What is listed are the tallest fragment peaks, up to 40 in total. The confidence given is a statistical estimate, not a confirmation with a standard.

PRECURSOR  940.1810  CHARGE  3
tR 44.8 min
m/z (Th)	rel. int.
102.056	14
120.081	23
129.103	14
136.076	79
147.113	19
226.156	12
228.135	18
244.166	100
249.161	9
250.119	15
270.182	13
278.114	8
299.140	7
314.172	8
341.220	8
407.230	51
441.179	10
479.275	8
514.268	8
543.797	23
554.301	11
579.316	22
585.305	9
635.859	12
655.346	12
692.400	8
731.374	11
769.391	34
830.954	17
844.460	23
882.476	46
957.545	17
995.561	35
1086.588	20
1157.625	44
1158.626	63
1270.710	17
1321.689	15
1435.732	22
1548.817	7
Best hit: VGLFNAELLEALLNYYILNTFYPK (0.99)
Mods: none; Molecular formula: C137H204N28O36; Calculated monoisotopic mass: 2817.4993 Da; Share of listed intensity explained: 88%; Bond coverage: 18 of 23; From protein: Lipopolysaccharide-binding protein (LBP, P18428); Position in protein: 416-439; Neutral mass: 2817.521 Da; Order not fixed by the main ion series: V1-L3, F4-E7
Ion assignments: y1+ 147.11 | y2+ 244.17 | y3+ 407.23 | y4+ 554.30 | y5+ 655.35 | y6+ 769.39 | y7+ 882.48 | y8+ 995.56 | y9+ 1158.63 | y10+ 1321.69 | y11+ 1435.73 | y12+ 1548.82 | b3+ 270.18 | b7+ 731.37 | b8+ 844.46 | b9+ 957.55 | b10+ 1086.59 | b11+ 1157.63 | b12+ 1270.71 | y2-H2O+ 226.16 | b5-NH3+ 514.27 | b6-NH3+ 585.31 | a2+ 129.10 | int. LN 228.14 | int. NY-CO 250.12 | int. NY 278.11 | int. AEL 314.17 | int. LLN 341.22 | int. NYY 441.18 | Imm-E 102.06 | Imm-F 120.08 | Imm-Y 136.08

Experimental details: The sample analysed here came from Homo sapiens. Sample conditions: material: blood plasma; clinical group: obesity; extract: undepleted plasma digest. Enzyme used for proteolysis: trypsin. Peptides were fragmented with HCD.